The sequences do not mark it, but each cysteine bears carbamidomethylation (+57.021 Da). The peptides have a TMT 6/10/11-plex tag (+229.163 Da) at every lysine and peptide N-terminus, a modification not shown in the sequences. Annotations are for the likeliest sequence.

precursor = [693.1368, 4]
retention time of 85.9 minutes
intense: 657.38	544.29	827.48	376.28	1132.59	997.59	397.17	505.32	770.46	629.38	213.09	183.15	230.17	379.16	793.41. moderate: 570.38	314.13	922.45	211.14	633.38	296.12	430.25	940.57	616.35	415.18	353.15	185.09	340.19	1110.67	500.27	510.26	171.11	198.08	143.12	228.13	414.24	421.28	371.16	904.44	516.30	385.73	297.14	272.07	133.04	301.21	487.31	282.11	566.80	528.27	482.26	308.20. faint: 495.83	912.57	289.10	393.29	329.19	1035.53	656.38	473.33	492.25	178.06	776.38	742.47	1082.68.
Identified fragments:
  376.28 y1 +K
  505.32 y2 +E
  633.38 y3 +Q
  793.41 y4 +C
  922.45 y5 +E
  1035.53 y6 +I
  1132.59 y7 +P
  566.80 y7++
  301.21 b1 +A
  430.25 b2 +E
  544.29 b3 +N
  657.38 b4 +I
  770.46 b5 +I
  827.48 b6 +G
  940.57 b7 +L
  997.59 b8 +G
  1110.67 b9 +L
  487.31 y2-H2O
  616.35 y3-NH3
  776.38 y4-NH3
  904.44 y5-H2O
  516.30 a3
  629.38 a4
  742.47 a5
  912.57 a7
  1082.68 a9
  143.12 IG-CO internal
  171.11 IG internal
  183.15 LP-CO internal
  185.09 PD-CO internal
  211.14 LP internal
  213.09 PD internal
  228.13 NI internal
  289.10 CQ internal
  296.12 PDT-H2O internal
  314.13 PDT internal
  340.19 PIE internal
  415.18 PDTT internal
  528.27 PDTTI internal
  133.04 immonium C(cam)
  230.17 whole tag
Interpretation: AENIIGLGLPDTTIPIECQEK (confident, 99%)
Modified residues: only the fixed ones; Molecular formula: C116[13C]8H207N27[15N]2O39S; Theoretical neutral mass: 2768.5036 Da; Precursor error: +5.2 ppm; Protein match: Titin (Ttn, A2ASS6); Taxon: Mus musculus; Neutral mass: 2768.518 Da; Residues the ladder does not order: P10-I14

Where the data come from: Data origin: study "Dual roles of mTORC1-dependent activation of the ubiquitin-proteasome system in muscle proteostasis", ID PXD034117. Organism of origin: Mus musculus. Peptides were produced with trypsin as the protease. Instrument: Q Exactive HF.